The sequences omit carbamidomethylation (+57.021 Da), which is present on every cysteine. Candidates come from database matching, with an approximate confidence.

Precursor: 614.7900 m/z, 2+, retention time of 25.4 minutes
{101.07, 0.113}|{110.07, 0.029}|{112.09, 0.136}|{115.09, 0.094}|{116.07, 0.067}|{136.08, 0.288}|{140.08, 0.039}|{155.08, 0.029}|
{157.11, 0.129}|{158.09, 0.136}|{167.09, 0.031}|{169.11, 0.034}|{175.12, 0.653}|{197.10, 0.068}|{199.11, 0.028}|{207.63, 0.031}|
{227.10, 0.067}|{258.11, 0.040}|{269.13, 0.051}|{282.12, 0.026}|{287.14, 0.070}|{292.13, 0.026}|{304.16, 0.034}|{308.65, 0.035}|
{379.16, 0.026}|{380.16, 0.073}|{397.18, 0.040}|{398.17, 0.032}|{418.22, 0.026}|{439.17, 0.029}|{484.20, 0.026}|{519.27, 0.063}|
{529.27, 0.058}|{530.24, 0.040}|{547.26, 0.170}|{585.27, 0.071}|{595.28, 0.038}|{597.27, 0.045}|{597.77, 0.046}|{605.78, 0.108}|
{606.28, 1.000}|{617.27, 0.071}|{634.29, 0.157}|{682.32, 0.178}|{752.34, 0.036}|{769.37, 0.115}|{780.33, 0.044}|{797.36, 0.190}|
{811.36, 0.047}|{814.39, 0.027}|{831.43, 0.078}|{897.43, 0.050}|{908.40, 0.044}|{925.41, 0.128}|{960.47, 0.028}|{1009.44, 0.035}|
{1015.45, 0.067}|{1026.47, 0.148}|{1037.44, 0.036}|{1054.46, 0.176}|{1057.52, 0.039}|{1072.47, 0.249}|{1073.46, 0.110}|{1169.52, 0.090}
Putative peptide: RGGFESYQER [0.99]
Molecular formula: C52H77N17O18; Monoisotopic mass: 1227.5632 Da; Explained intensity: 78%; Backbone bonds with an ion: 8 of 9; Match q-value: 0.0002; Neutral mass: 1227.565 Da; Stretches of unproven order: G3-F4
Explained peaks:
{101.07, 0.113} <imm. Q>|{110.07, 0.029} <unassigned>|{112.09, 0.136} <imm. R-NH3>|{115.09, 0.094} <unassigned>|{116.07, 0.067} <unassigned>|{136.08, 0.288} <imm. Y>|{140.08, 0.039} <unassigned>|{155.08, 0.029} <unassigned>|
{157.11, 0.129} <y1-H2O>|{158.09, 0.136} <y1-NH3>|{167.09, 0.031} <unassigned>|{169.11, 0.034} <unassigned>|{175.12, 0.653} <y1>|{197.10, 0.068} <b2-NH3>|{199.11, 0.028} <unassigned>|{207.63, 0.031} <unassigned>|
{227.10, 0.067} <unassigned>|{258.11, 0.040} <internal QE>|{269.13, 0.051} <unassigned>|{282.12, 0.026} <unassigned>|{287.14, 0.070} <y2-NH3>|{292.13, 0.026} <internal YQ>|{304.16, 0.034} <y2>|{308.65, 0.035} <b6-H2O++>|
{379.16, 0.026} <internal SYQ>|{380.16, 0.073} <unassigned>|{397.18, 0.040} <y6-H2O++>|{398.17, 0.032} <unassigned>|{418.22, 0.026} <b4>|{439.17, 0.029} <unassigned>|{484.20, 0.026} <unassigned>|{519.27, 0.063} <a5>|
{529.27, 0.058} <unassigned>|{530.24, 0.040} <b5-NH3>|{547.26, 0.170} <b5>|{585.27, 0.071} <unassigned>|{595.28, 0.038} <y4>|{597.27, 0.045} <unassigned>|{597.77, 0.046} <unassigned>|{605.78, 0.108} <parent-H2O++>|
{606.28, 1.000} <parent-NH3++>|{617.27, 0.071} <b6-NH3>|{634.29, 0.157} <b6>|{682.32, 0.178} <y5>|{752.34, 0.036} <unassigned>|{769.37, 0.115} <a7>|{780.33, 0.044} <b7-NH3>|{797.36, 0.190} <b7>|
{811.36, 0.047} <y6>|{814.39, 0.027} <unassigned>|{831.43, 0.078} <unassigned>|{897.43, 0.050} <a8>|{908.40, 0.044} <unassigned>|{925.41, 0.128} <b8>|{960.47, 0.028} <unassigned>|{1009.44, 0.035} <unassigned>|
{1015.45, 0.067} <y8>|{1026.47, 0.148} <a9>|{1037.44, 0.036} <b9-NH3>|{1054.46, 0.176} <b9>|{1057.52, 0.039} <unassigned>|{1072.47, 0.249} <y9>|{1073.46, 0.110} <unassigned>|{1169.52, 0.090} <unassigned>

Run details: The proteins underwent trypsin digestion. Instrument and fragmentation method: Q Exactive HF, HCD.